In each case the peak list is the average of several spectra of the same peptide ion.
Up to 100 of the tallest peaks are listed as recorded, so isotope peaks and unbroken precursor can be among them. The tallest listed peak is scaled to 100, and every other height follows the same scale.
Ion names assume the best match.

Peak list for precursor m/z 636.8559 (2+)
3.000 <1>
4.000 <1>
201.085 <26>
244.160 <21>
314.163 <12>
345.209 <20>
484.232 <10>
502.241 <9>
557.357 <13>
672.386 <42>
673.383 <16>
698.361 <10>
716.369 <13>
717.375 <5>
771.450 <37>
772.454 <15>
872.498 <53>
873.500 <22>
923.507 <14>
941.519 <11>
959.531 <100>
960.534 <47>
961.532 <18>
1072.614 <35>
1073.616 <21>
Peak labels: 201.085: b2, 244.160: y2, 314.163: b3, 345.209: y3, 484.232: b5-H2O, 502.241: b5, 557.357: y5, 672.386: y6, 673.383: y6 isotope, 771.450: y7, 772.454: y7 isotope, 872.498: y8, 873.500: y8 isotope, 941.519: y9-H2O, 959.531: y9, 960.534: y9 isotope, 961.532: y9 2nd isotope, 1072.614: y10, 1073.616: y10 isotope
Hits:
1. AEISTVDVLTPK | near certain
Modifications: none
Elemental formula: C56H97N13O20
Calculated monoisotopic mass: 1271.6973 Da
Share of listed intensity explained: 93%
Bond coverage: 8 of 11
Stretches of unproven order: A1-E2, V8-L9, P11-K12

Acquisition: Organism: Zea mays. Fragmentation | CID.